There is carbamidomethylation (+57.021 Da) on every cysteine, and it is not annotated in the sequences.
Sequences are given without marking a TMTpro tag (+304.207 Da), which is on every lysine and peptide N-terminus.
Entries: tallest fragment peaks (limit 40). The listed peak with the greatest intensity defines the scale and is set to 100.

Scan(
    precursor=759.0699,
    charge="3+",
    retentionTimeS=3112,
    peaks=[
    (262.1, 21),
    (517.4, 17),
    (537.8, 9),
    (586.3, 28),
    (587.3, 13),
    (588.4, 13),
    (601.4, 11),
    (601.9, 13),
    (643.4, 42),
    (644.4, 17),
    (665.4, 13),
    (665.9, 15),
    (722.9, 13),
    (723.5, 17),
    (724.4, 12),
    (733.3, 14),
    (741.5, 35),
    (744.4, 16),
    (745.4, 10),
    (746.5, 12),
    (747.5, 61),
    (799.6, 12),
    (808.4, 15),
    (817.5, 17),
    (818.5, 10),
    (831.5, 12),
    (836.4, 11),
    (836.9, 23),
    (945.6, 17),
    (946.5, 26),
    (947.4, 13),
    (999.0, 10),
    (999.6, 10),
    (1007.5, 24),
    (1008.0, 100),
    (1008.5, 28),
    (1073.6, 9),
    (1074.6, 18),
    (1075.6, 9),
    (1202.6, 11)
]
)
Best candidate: LVAGTAQQQQDSTGPQVSR - confident, 99%
Modified residues: only the fixed ones; Formula: C88[13C]7H160N28[15N]2O34; Calculated mass: 2274.1889 Da; Share of listed intensity explained: 61%; Cleavages seen: 12 of 18; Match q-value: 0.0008; Source protein: histidine kinase (KY5_5722c, A0A291QG21); Location: 1306-1324; Precursor neutral mass: 2274.188 Da; Stretches of unproven order: L1-V2, A3-T5, P15-V17, S18-R19
Annotated peaks:
| m/z | ion |
|---|---|
| 262.1 | y2 |
| 586.3 | y5 |
| 643.4 | y6 |
| 744.4 | y7 |
| 831.5 | y8 |
| 946.5 | y9 |
| 1074.6 | y10 |
| 537.8 | y10^2+ |
| 1202.6 | y11 |
| 517.4 | b2 |
| 746.5 | b5 |
| 817.5 | b6 |
| 945.6 | b7 |
| 1073.6 | b8 |
| 601.4 | b9^2+ |
| 665.4 | b10^2+ |
| 722.9 | b11^2+ |
| 1008.0 | b17^2+ |
| 799.6 | b6-H2O |
| 587.3 | y5 iso1 |
| 644.4 | y6 iso1 |
| 745.4 | y7 iso1 |
| 818.5 | b6 iso1 |
| 947.4 | y9 iso1 |
| 1075.6 | y10 iso1 |

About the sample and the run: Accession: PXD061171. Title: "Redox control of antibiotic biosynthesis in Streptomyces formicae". Sample: Streptomyces formicae. The sample: material: whole-cell biomass; medium: SFM agar; time: 5 days growth. For digestion, trypsin was used. Instrument: Orbitrap Eclipse; fragmentation: CID. The fragment scans are low resolution (about ±0.5 m/z).